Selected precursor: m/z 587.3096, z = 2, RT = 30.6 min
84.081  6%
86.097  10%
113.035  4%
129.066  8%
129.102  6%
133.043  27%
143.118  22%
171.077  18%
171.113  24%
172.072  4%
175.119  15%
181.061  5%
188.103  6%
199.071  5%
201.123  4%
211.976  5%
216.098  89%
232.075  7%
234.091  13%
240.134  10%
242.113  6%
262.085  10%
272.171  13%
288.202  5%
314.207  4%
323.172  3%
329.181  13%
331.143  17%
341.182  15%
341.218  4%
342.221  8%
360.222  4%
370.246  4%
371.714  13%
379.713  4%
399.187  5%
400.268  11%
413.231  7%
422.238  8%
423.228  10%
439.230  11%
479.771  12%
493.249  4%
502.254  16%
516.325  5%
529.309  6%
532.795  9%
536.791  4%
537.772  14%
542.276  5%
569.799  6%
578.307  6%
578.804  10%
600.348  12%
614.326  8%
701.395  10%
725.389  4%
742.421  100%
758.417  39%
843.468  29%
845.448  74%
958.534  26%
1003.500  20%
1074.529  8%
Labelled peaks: 84.081 imm(K-NH3), 86.097 imm(L/I), 175.119 y1, 188.103 a2, 199.071 b2-NH3, 201.123 internal LS, 216.098 b2, 272.171 y2, 329.181 b3, 379.713 y7++, 399.187 b4-NH3, 400.268 y3, 423.228 y8++, 479.771 y9++, 529.309 y4, 536.791 y10++, 578.307 p-H2O++, 578.804 p-NH3++, 600.348 y5, 701.395 y6, 758.417 y7, 845.448 y8, 958.534 y9
Assignment: TNLSGTAEKPR
Probability: 0.90
Also possible: none
Monoisotopic mass: 1172.6149 Da; Cleavages seen: 10 of 10; Stretches of unproven order: none
Probable co-eluting peptide: VAC(+57.02)TPENVRK (2+), giving 171.113 b2, 331.143 b3, 516.325 y4, 742.421 y6, 843.468 y7, 1003.500 y8

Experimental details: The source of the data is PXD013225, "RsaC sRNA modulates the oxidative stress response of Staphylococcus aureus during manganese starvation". The sample derives from Staphylococcus aureus. Sample conditions: material: cytoplasmic proteins; method: label-free nanoLC-MS/MS. Digestion: trypsin.